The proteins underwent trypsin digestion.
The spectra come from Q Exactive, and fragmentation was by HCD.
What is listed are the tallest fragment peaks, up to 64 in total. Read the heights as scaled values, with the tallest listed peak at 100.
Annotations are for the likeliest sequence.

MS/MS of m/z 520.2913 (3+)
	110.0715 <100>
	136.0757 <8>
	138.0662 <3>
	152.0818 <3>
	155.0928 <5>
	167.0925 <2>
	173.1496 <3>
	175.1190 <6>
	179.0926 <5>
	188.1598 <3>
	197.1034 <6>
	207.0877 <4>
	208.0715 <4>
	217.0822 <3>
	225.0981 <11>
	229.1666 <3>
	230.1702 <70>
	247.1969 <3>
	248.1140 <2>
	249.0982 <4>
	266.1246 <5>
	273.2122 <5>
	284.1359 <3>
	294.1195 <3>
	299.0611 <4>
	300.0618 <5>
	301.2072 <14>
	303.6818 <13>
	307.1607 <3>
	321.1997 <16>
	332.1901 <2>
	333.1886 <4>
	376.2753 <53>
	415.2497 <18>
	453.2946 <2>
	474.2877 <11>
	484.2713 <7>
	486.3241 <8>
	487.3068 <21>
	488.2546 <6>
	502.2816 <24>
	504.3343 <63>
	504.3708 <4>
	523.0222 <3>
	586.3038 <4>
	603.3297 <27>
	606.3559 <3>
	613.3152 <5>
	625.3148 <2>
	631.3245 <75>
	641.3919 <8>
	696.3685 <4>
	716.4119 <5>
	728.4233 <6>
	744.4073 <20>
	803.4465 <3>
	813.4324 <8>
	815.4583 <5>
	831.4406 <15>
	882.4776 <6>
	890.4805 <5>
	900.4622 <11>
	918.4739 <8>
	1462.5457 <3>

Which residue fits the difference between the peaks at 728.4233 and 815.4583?
Spacing 87.0350 -> serine (S), residue mass 87.0320.

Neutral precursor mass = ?
Applying (m/z − 1.00728) × 3 yields 1557.852 Da.

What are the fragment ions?
376.2753 [y(1) +K[TMT6plex]] | 504.3343 [y(2) +Q] | 641.3919 [y(3) +H] | 321.1997 [y(3)++] | 728.4233 [y(4) +S] | 815.4583 [y(5) +S] | 301.2072 [b(1) +[TMT6plex]-A] | 415.2497 [b(2) +N] | 502.2816 [b(3) +S] | 631.3245 [b(4) +E] | 744.4073 [b(5) +L] | 831.4406 [b(6) +S] | 918.4739 [b(7) +S] | 486.3241 [y(2)-H2O] | 487.3068 [y(2)-NH3] | 484.2713 [b(3)-H2O] | 613.3152 [b(4)-H2O] | 813.4324 [b(6)-H2O] | 900.4622 [b(7)-H2O] | 273.2122 [a(1)] | 474.2877 [a(3)] | 603.3297 [a(4)] | 716.4119 [a(5)] | 803.4465 [a(6)] | 890.4805 [a(7)] | 197.1034 [internal-SH-CO] | 207.0877 [internal-SH-H2O] | 217.0822 [internal-SE] | 225.0981 [internal-SH] | 266.1246 [internal-HQ] | 110.0715 [H immonium] | 230.1702 [whole tag]

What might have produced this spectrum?
[TMT6plex]-ANSELSSHQK[TMT6plex]
Estimated confidence: very high, 99%
Close rivals: none found